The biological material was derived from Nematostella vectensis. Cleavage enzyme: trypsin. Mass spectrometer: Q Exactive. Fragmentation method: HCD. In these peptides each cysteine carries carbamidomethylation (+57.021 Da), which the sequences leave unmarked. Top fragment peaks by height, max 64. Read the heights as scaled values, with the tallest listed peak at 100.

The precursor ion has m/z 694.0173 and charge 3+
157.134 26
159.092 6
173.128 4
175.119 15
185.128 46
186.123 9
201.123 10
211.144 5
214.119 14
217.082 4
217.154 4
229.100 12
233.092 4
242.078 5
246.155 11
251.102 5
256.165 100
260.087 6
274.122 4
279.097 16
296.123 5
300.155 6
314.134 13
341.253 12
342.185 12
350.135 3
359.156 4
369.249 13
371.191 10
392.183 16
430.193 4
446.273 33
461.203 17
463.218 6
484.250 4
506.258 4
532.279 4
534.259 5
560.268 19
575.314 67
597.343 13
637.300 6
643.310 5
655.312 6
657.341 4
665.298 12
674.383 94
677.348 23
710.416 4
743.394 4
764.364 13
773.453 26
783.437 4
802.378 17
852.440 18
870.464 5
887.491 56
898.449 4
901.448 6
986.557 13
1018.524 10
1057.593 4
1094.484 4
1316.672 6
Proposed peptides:
1) YDLAAMVGSDAVNVVESLAR	99%
PTMs: none
Precursor mass error: -0.3 ppm
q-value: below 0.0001
Organism: Nematostella vectensis
Residues whose order the peaks leave open: Y1-D2, G8-D10, S17-L18
What each peak is:
int LA-CO	157.134
int SL-CO	173.128
y1	175.119
int LA	185.128
int VN-CO	186.123
int SL	201.123
int VN	214.119
int ES	217.082
int GSD-H2O	242.078
y2	246.155
a2	251.102
int LAA	256.165
int GSD	260.087
int AAM	274.122
b2	279.097
int DLA	300.155
int VGSD	359.156
int DLAA	371.191
b3	392.183
y4	446.273
b4	463.218
a5	506.258
b5	534.259
y5	575.314
a6	637.300
b6	665.298
y6	674.383
b7	764.364
y7	773.453
y8-NH3	870.464
y8	887.491
y9	986.557
y10	1057.593
b11	1094.484
y13	1316.672